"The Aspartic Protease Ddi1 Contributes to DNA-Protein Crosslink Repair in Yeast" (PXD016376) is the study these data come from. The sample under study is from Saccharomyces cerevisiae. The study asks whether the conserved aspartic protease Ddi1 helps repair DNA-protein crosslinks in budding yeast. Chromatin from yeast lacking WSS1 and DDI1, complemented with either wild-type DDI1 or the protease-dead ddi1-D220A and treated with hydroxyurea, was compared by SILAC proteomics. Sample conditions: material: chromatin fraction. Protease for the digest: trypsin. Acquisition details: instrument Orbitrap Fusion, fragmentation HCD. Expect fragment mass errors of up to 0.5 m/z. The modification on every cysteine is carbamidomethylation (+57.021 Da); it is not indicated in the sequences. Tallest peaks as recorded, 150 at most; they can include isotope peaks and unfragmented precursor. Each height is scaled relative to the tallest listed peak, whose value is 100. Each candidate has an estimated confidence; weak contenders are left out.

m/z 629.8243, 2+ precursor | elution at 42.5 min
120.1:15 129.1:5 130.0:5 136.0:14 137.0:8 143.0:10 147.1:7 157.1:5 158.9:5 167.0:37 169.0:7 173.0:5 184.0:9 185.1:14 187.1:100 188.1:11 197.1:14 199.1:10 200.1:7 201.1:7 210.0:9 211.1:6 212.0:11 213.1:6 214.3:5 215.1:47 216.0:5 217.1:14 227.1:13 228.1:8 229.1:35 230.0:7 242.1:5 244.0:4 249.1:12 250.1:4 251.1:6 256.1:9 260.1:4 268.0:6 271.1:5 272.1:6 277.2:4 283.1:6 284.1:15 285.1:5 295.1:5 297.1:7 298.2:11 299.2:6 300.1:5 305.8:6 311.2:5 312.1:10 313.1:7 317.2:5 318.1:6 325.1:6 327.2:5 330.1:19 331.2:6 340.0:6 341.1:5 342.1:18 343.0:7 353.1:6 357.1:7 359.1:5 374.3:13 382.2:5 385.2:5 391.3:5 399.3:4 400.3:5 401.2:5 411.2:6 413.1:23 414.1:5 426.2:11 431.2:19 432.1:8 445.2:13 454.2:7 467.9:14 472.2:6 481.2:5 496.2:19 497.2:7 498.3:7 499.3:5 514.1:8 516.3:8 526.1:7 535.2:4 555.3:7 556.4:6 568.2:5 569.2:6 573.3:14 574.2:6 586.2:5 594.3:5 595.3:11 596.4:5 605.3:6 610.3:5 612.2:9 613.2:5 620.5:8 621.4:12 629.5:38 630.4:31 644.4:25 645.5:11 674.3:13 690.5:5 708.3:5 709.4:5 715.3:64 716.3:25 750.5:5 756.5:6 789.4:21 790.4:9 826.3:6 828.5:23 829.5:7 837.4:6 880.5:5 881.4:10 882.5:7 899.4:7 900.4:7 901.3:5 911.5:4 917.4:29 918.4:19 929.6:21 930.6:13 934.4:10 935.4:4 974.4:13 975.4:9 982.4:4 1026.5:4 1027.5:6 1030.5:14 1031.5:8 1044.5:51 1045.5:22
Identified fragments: y1 +R[Label:13C(6)15N(4)] at 185.1 | y3 +LQ at 426.2 | y4 +F at 573.3 | y5 +T at 674.3 | y6 +D at 789.4 | y7 +Q at 917.4 | y8 +I at 1030.5 | b2 +NN at 229.1 | b3 +I at 342.1 | y1-H2O at 167.0 | y4-H2O at 555.3 | y7-H2O at 899.4 | b2-NH3 at 212.0 | b3-NH3 at 325.1 | b5-NH3 at 568.2 | imm F at 120.1 | y4 13C at 574.2 | y6 13C at 790.4 | y7 13C at 918.4 | y8 13C at 1031.5
Peptide call: NNIQDTFLQR[Label:13C(6)15N(4)], 0.99
Monoisotopic mass: 1257.6341 Da; Precursor mass error: -0.1 ppm; Matched intensity: 18%; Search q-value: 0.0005; Source protein: Outer spore wall protein 7 (OSW7, P43611); Stretches of unproven order: L8-Q9